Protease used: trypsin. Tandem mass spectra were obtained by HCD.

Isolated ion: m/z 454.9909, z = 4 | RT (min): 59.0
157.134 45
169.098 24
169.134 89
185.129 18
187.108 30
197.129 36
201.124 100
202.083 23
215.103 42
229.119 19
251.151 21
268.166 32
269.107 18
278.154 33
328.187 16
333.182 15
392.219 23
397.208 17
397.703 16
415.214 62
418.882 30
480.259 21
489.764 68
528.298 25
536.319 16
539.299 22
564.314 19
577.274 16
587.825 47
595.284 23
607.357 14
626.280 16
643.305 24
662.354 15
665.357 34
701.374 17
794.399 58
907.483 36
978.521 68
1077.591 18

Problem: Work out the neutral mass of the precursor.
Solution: In daltons, 1815.934, from (m/z − 1.00728) × 4.

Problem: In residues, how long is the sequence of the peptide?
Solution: Residue count: 16.

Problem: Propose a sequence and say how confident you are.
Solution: VDLSNNPVAIEHIHMK [0.99]

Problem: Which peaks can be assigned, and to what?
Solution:
157.134 → internal AI-CO
169.134 → internal PV-CO
185.129 → internal AI
187.108 → a2
197.129 → internal PV
201.124 → internal LS
202.083 → internal SN
215.103 → b2
229.119 → internal DL
268.166 → internal PVA
269.107 → internal HM
278.154 → y2
328.187 → b3
333.182 → y5^2+
392.219 → y10^3+
397.208 → b4-H2O
397.703 → y6^2+
489.764 → y8^2+
528.298 → y4
539.299 → y9^2+
587.825 → y10^2+
626.280 → b6-NH3
643.305 → b6
665.357 → y5
794.399 → y6
907.483 → y7
978.521 → y8
1077.591 → y9
Probably mixed in: HILTAAYDTGFR, 3+, precursor 455.57. Ions: b2 251.151, y4 480.259, b5 536.319, y5 595.284, b6 607.357